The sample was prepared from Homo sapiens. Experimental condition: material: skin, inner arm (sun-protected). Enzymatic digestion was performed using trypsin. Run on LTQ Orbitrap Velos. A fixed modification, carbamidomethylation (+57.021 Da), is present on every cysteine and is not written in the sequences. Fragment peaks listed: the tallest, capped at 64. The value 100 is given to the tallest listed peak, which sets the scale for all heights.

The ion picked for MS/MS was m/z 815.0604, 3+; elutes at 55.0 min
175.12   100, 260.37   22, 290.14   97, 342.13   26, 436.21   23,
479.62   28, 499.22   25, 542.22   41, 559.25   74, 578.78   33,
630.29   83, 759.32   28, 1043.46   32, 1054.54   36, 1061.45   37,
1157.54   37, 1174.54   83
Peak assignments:
  175.12 y1
  290.14 y2
  559.25 y5
  630.29 y6
  759.32 y7
  1061.45 y10
  1174.54 y11
  1043.46 b9
  542.22 y5-NH3
Proposed peptide: FPEDLAQQNLIISNTEAPGDDR 90%
Molecular formula: C104H163N29O39
Precursor mass error: -2.8 ppm
Protein match: Desmocollin-3 (DSC3, Q14574)
Location: 723-744
Species: Homo sapiens
Neutral mass: 2442.159 Da
Order not shown by the fragments: F1-N9, S13-T15, P18-D20